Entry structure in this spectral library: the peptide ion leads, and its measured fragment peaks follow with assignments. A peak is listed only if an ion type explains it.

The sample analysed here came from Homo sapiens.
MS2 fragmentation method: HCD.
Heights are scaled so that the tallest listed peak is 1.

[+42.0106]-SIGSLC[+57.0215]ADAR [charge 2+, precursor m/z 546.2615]
246.156, 1.000 <y2>
300.156, 0.799 <b3>
849.387, 0.731 <y8>
243.134, 0.663 <b2>
225.123, 0.472 <b2-H2O>
592.251, 0.450 <y5>
201.123, 0.338 <SL internal>
175.119, 0.271 <y1>
792.367, 0.265 <y7>
705.334, 0.204 <y6>
432.221, 0.146 <y4>
369.177, 0.142 <b4-H2O>
143.118, 0.141 <IG-CO internal>
240.134, 0.137 <IGS-H2O internal>
173.128, 0.135 <SL-CO internal>
831.374, 0.132 <y8-H2O>
215.139, 0.125 <a2>
171.113, 0.115 <IG internal>
158.092, 0.089 <y1-NH3>
258.144, 0.084 <IGS internal>
347.102, 0.071 <C[+57.0215]AD internal>
133.043, 0.069 <C(cam) immonium>
183.113, 0.068 <SL-H2O internal>
187.072, 0.068 <AD internal>
361.181, 0.064 <y3>
145.061, 0.062 <GS internal>
Match confidence: 99%

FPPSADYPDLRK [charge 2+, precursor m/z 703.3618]
1161.593, 1.000 <y10>
629.827, 0.850 <y11++>
416.299, 0.587 <y3>
217.134, 0.530 <a2>
791.442, 0.361 <y6>
120.081, 0.225 <F immonium>
245.129, 0.213 <b2>
581.300, 0.189 <y10++>
1064.536, 0.139 <y9>
628.381, 0.131 <y5>
468.210, 0.086 <PPSAD internal>
906.469, 0.078 <y7>
977.511, 0.074 <y8>
371.156, 0.053 <PSAD internal>
1143.580, 0.044 <y10-H2O>
621.318, 0.038 <y11-NH3++>
620.821, 0.027 <y11-H2O++>
532.774, 0.026 <y9++>
282.146, 0.023 <PPS internal>
185.093, 0.022 <PS internal>
534.221, 0.014 <PSADY internal>
631.277, 0.014 <PPSADY internal>
615.279, 0.013 <b6>
1258.639, 0.013 <y11>
531.325, 0.012 <y4>
Match confidence: 99%

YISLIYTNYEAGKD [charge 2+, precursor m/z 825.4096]
249.160, 1.000 <a2>
1060.457, 0.697 <y9>
136.076, 0.548 <Y immonium>
1373.661, 0.483 <y12>
277.155, 0.447 <b2>
1173.547, 0.326 <y10>
459.260, 0.309 <b4-H2O>
346.176, 0.290 <b3-H2O>
364.187, 0.285 <b3>
897.394, 0.268 <y8>
201.123, 0.192 <IS internal>
477.278, 0.138 <b4>
390.197, 0.132 <y4>
314.208, 0.127 <ISL internal>
796.348, 0.111 <y7>
319.162, 0.108 <y3>
1286.621, 0.105 <y11>
186.123, 0.091 <GK internal>
682.305, 0.087 <y6>
173.129, 0.084 <IS-CO internal>
296.197, 0.078 <ISL-H2O internal>
519.240, 0.076 <y5>
449.279, 0.066 <a4>
1043.445, 0.051 <y9-NH3>
Match confidence: 99%